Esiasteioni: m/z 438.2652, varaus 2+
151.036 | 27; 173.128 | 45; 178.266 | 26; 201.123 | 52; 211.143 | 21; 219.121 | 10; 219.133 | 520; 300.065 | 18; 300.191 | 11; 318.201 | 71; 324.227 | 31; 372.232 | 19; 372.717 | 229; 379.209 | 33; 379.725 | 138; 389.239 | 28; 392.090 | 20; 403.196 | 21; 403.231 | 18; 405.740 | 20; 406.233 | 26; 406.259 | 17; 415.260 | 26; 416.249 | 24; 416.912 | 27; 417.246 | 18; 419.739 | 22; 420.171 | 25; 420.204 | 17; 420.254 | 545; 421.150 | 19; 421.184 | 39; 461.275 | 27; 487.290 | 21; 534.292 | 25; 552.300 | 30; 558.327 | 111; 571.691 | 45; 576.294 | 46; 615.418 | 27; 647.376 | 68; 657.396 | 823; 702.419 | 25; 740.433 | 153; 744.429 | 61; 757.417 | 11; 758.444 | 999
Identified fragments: y2 +TV = 219.133, y3 +V = 318.201, y4 +A = 389.239, y5 +Y = 552.300, b2 +LP = 211.143, b3 +I = 324.227, b4 +Y = 487.290, b5 +A = 558.327, b6 +V = 657.396, b7 +T = 758.444, y2-H2O = 201.123, y3-H2O = 300.191, y5-H2O = 534.292, y6-H2O = 647.376, y7-H2O = 744.429, b7-H2O = 740.433
Interpretation: LPIYAVTV
Match confidence: secure, 99%
PTMs: none; Elemental formula: C43H70N8O11; Matched intensity: 65%; Bond coverage: 6 of 7; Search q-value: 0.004; Neutral mass: 874.516 Da; Stretches of unproven order: L1-P2

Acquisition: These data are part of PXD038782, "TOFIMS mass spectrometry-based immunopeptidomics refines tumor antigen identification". Species of origin: Homo sapiens. Conditions of this sample: extract: HLA ligand immunoaffinity purification; method: Orbitrap Fusion Lumos DDA. The peptides were analyzed without enzymatic digestion. Fragmentation | CID.